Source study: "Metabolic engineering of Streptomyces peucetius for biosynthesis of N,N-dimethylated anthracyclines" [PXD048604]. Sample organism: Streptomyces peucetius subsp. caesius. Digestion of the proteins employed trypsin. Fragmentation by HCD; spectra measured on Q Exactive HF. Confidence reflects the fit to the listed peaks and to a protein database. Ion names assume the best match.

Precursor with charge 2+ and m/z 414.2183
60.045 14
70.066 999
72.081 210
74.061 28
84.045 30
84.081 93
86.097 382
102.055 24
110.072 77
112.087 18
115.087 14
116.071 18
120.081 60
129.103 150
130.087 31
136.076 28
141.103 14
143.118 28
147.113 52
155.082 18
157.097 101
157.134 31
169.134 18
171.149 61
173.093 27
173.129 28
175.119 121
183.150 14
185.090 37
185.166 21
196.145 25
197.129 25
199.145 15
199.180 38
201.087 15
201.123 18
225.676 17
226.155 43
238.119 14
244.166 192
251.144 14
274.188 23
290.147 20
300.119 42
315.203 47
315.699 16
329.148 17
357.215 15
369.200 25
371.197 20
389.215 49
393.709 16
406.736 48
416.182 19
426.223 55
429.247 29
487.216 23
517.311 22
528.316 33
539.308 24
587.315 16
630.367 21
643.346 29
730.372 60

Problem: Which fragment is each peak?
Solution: 147.113 -> y1 +K, 244.166 -> y2 +P, 315.203 -> y3 +A, 429.247 -> y4 +N, 528.316 -> y5 +V, 643.346 -> y6 +D, 730.372 -> y7 +S, 185.090 -> b2 +PS, 300.119 -> b3 +D, 129.103 -> y1-H2O, 130.087 -> y1-NH3, 226.155 -> y2-H2O, 157.097 -> a2, 329.148 -> internal DVN, 60.045 -> imm(S), 70.066 -> imm(P), 72.081 -> imm(V), 84.081 -> imm(K-NH3)

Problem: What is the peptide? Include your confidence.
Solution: PSDVNAPK, very high, 99%

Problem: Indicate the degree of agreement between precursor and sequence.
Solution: theoretical_mz=414.2165; error=+4.3 ppm.

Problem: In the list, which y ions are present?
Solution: y1, y2, y3, y4, y5, y6 and y7.

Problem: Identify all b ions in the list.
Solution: b2 and b3.